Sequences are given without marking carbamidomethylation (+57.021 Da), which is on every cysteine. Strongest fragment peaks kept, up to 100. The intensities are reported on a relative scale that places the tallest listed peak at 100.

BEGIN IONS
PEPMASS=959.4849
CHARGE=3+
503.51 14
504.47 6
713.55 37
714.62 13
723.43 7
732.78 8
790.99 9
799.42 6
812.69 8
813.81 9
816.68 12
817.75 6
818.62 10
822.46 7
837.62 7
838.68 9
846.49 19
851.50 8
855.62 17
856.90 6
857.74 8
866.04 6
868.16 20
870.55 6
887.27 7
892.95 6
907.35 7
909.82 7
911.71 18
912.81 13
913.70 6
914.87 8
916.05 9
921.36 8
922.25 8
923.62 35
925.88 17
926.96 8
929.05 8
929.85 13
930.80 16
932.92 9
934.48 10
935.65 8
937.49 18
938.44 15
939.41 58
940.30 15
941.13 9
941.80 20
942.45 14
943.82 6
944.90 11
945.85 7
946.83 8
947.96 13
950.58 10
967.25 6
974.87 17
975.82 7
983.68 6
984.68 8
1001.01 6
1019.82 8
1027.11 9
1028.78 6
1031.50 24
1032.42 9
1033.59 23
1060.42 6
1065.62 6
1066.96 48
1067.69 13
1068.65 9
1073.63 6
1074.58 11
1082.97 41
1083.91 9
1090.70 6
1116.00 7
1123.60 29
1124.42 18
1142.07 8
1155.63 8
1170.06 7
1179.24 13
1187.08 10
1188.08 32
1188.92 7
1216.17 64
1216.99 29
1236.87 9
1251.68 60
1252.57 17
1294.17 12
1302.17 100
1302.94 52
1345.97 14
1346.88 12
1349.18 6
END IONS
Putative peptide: NCTAGQLALAWVQHQGDDVVPIPGTTK
Confidence: high, 99%
Alternatives: none
Matched intensity: 30% | Bond coverage: 9 of 26 | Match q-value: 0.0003 | Precursor neutral mass: 2875.433 Da | Stretches of unproven order: N1-C2, T3-G5, Q6-L7, L9-A10, W11-D17, P21-I22, P23-K27
Interpreted peaks:
y7 713.55
y7 M+1 714.62
b8-NH3 799.42
y9 911.71
y9 M+1 912.81
b17++ 925.88
y17++ 939.41
y19++ 1031.50
y20++ 1066.96
b20++ 1082.97
y11-H2O or y21++ 1123.60
y22++ 1187.08
b22++ 1188.08
y25++ 1302.17

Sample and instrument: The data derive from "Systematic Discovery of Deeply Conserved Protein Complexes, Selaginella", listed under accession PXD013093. Source organism: Selaginella moellendorffii. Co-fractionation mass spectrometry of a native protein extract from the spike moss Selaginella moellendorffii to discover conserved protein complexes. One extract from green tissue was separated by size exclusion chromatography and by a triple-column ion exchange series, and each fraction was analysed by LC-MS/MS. Digestion protease: trypsin. Instrument | Orbitrap Fusion Lumos. Fragments were measured at unit resolution, so match them within 0.5 m/z.